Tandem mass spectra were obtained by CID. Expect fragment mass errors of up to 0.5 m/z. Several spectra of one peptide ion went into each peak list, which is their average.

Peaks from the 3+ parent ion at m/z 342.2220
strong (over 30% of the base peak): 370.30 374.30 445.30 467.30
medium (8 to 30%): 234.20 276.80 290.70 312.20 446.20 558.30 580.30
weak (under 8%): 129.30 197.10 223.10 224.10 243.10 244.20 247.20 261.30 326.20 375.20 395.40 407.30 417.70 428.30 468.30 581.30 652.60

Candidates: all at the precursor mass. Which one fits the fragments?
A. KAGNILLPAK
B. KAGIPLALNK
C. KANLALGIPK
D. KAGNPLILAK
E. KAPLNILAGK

Option B: KAGIPLALNK. Counting the matched b and y ions gives 3 for A, 12 for B, 1 for C, 6 for D and 0 for E.

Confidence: almost certain
Annotated peaks: 223.10: y4++; 234.20: b5++; 261.30: y2; 290.70: b6++; 326.20: b7++; 370.30: b4; 374.30: y3; 375.20: y3 isotope; 428.30: y4-NH3; 445.30: y4; 446.20: y4 isotope; 467.30: b5; 468.30: b5 isotope; 558.30: y5; 580.30: b6; 581.30: b6 isotope